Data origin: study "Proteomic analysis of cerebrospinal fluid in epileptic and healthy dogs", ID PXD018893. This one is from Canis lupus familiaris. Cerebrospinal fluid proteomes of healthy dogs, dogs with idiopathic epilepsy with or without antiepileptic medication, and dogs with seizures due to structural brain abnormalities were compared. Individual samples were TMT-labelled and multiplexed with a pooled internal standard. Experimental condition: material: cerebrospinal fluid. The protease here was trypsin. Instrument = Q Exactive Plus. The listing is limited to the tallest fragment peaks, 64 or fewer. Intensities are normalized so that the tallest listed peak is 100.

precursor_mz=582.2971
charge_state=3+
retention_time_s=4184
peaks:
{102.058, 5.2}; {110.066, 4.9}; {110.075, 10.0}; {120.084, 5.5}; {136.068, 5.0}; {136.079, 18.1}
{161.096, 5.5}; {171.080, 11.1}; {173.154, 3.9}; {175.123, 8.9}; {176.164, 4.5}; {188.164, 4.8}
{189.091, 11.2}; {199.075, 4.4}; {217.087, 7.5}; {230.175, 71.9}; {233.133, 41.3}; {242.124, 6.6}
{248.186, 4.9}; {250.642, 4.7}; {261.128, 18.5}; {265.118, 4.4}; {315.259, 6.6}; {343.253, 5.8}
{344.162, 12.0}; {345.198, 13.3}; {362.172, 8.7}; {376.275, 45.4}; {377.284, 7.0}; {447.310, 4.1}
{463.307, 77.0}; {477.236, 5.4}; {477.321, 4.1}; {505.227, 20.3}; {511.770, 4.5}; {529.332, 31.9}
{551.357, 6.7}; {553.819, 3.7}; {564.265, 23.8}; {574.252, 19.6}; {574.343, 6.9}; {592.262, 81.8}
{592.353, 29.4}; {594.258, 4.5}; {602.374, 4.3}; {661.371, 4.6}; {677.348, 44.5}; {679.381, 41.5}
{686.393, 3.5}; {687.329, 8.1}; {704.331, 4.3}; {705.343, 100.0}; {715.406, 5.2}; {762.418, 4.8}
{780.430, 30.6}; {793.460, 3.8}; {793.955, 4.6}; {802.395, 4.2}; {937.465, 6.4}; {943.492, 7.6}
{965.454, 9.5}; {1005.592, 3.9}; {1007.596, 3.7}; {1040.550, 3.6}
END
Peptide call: (tmt)-DC(cam)SLPYTSESK(tmt)
Probability correct: 99%
Modifications: a TMT 6/10/11-plex tag on the N-terminus, carbamidomethylation on C2 and a TMT 6/10/11-plex tag on K11 | Calculated mass: 1743.8755 Da | Precursor mass error: -3.4 ppm | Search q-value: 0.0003 | Protein: Fibulin-1 (FBLN1, A0A8P0P8W2) | Residues: 105-115 | Measured neutral mass: 1743.869 Da
Fragment ions: 265.118 = internal YT | 344.162 = internal PYT-H2O | 345.198 = b1+ | 362.172 = internal PYT | 376.275 = y1+ | 463.307 = y2+ | 477.236 = a2+ | 505.227 = b2+ | 511.770 = y7-H2O++ | 564.265 = a3+ | 574.252 = b3-H2O+ | 574.343 = y3-H2O+ | 592.262 = b3+ | 592.353 = y3+ | 661.371 = y4-H2O+ | 677.348 = a4+ | 679.381 = y4+ | 687.329 = b4-H2O+ | 705.343 = b4+ | 762.418 = y5-H2O+ | 780.430 = y5+ | 802.395 = b5+ | 937.465 = a6+ | 943.492 = y6+ | 965.454 = b6+ | 1040.550 = y7+